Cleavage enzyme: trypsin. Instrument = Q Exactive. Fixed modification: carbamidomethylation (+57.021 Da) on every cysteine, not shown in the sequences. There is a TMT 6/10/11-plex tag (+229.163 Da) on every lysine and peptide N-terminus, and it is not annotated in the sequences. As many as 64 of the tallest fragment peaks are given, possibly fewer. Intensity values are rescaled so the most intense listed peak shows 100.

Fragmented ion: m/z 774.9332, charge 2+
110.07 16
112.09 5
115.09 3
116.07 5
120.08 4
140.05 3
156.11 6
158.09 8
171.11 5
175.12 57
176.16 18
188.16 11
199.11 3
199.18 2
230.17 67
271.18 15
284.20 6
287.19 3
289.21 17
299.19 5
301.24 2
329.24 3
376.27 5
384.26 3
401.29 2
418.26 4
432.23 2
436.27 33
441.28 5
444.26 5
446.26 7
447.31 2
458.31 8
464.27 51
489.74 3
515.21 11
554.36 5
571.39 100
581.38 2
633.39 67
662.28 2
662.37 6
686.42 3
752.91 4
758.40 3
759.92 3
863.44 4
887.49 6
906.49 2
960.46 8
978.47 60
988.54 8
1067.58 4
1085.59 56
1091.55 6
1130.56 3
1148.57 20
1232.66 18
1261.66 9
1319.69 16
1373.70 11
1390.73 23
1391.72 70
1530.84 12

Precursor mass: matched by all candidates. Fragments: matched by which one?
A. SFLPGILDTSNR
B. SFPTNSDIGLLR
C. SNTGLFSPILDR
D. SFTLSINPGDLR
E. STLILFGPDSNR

B, namely SFPTNSDIGLLR.

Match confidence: 0.99
Identified fragments: 112.09 imm(R-NH3); 120.08 imm(F); 158.09 y1-NH3; 171.11 int(IG); 175.12 y1; 199.11 int(PT); 230.17 tag ion; 271.18 y2-NH3; 284.20 int(IGL); 289.21 a1; 384.26 y3-NH3; 401.29 y3; 436.27 a2; 441.28 y4-NH3; 446.26 b2-H2O; 458.31 y4; 464.27 b2; 515.21 int(PTNSD); 554.36 y5-NH3; 571.39 y5; 662.37 b4; 686.42 y6; 758.40 b5-H2O; 863.44 b6; 887.49 y8; 960.46 b7-H2O; 978.47 b7; 988.54 y9; 1067.58 y10-H2O; 1085.59 y10; 1091.55 b8; 1130.56 b9-H2O; 1148.57 b9; 1232.66 y11; 1261.66 b10